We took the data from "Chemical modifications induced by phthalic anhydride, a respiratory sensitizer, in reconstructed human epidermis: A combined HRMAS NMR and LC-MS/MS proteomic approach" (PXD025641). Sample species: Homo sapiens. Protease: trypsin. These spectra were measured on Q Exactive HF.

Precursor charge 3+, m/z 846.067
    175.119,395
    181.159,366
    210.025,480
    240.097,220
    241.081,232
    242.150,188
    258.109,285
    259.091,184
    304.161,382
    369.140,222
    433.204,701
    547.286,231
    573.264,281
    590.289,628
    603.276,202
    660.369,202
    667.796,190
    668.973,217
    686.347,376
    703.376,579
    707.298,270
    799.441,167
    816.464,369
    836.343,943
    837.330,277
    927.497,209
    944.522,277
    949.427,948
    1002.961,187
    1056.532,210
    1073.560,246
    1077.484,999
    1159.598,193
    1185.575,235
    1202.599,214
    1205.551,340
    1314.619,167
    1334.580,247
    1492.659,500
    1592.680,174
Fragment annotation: 175.119: y1, 240.097: int QE-H2O, 241.081: int EE-H2O, 242.150: int LQ, 258.109: int QE, 259.091: int EE, 304.161: y2, 433.204: y3, 573.264: y4-NH3, 590.289: y4, 603.276: b9²⁺, 667.796: b10²⁺, 686.347: y5-NH3, 703.376: y5, 707.298: b5, 816.464: y6, 836.343: b6, 927.497: y7-NH3, 944.522: y7, 949.427: b7, 1056.532: y8-NH3, 1073.560: y8, 1077.484: b8, 1185.575: y9-NH3, 1202.599: y9, 1205.551: b9, 1314.619: y10-NH3, 1334.580: b10, 1592.680: b12
Match: YREEEELQQEEEQLLR(cit)EER [fairly high, 90%]
Modified residues: citrullination on R16; Share of listed intensity explained: 78%; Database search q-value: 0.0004; From protein: Trichohyalin (TCHH, Q07283); Taxon: Homo sapiens; Precursor neutral mass: 2535.179 Da; Residues whose order the peaks leave open: Y1-E5